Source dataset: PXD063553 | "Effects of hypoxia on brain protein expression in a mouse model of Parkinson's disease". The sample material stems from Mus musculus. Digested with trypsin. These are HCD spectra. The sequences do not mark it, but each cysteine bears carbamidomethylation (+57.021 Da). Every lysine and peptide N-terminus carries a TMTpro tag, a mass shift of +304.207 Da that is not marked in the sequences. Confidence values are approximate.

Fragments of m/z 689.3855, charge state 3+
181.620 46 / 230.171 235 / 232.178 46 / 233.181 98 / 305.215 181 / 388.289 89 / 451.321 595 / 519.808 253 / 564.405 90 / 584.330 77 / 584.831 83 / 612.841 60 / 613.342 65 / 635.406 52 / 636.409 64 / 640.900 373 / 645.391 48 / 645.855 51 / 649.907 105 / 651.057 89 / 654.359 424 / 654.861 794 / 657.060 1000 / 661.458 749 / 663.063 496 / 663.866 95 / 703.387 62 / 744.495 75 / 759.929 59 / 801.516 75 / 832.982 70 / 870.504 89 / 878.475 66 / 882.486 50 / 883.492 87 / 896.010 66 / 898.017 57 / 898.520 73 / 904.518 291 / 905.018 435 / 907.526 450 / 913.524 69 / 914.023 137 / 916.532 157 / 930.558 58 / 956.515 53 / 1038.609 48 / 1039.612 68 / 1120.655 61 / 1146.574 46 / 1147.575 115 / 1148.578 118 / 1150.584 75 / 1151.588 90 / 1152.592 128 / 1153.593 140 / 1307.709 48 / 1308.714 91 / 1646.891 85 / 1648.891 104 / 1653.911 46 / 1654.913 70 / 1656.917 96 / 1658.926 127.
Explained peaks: {"451.321": "y1 +K", "564.405": "y2 +I", "661.458": "y3 +P", "1038.609": "b4", "519.808": "b4++", "584.330": "b5++ +E", "612.841": "b6++ +G", "744.495": "y4-H3PO4", "801.516": "y5-H3PO4", "930.558": "y6-H3PO4", "1307.709": "b7-H3PO4", "654.359": "b7-H3PO4++", "305.215": "tag ion", "584.831": "b5++ isotope", "613.342": "b6++ isotope"}
Top candidate: GKEDEGT[+79.9663]PIK
Assignment confidence: very strong
Chemical formula: C69[13C]21H152N15[15N]6O30P
Precursor mass error: +3.3 ppm
Share of listed intensity explained: 28%
Cleavages seen: 6 of 9
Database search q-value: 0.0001
Protein match: Sodium channel protein type 2 subunit alpha (Scn2a, B1AWN6)
Precursor neutral mass: 2065.135 Da
Residues whose order the peaks leave open: G1-D4